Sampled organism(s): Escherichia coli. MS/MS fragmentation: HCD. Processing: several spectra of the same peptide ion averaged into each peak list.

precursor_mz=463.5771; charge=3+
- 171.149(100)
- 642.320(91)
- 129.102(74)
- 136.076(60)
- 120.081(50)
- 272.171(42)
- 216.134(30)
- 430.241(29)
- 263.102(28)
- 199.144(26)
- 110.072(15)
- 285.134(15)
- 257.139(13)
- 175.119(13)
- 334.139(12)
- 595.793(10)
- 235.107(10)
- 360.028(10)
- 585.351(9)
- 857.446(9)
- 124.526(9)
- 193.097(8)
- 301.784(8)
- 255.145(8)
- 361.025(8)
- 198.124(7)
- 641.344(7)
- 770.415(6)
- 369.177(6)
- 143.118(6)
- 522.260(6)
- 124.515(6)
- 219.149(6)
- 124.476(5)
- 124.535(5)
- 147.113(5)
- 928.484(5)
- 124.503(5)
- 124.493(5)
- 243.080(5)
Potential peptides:
1. VVFDASKPDGTPR - 99%
Molecular formula: C61H97N17O20 | Calculated mass: 1387.7096 Da | Matched intensity: 63% | Cleavages seen: 9 of 12 | Source protein: GDP-L-fucose synthase (fcl, P32055) | Position in protein: 270-282 | Species: Escherichia coli
Ions assigned: imm(F) (120.081) | a(2) (171.149) | y(1) (175.119) | int. SK-H2O (198.124) | b(2) (199.144) | int. SK (216.134) | int. FD-CO (235.107) | y(2)-NH3 (255.145) | int. FD (263.102) | y(2) (272.171) | int. FDA (334.139) | y(4) (430.241) | y(10)++ (522.260) | y(11)++ (595.793) | y(6) (642.320) | y(7) (770.415) | y(8) (857.446) | y(9) (928.484)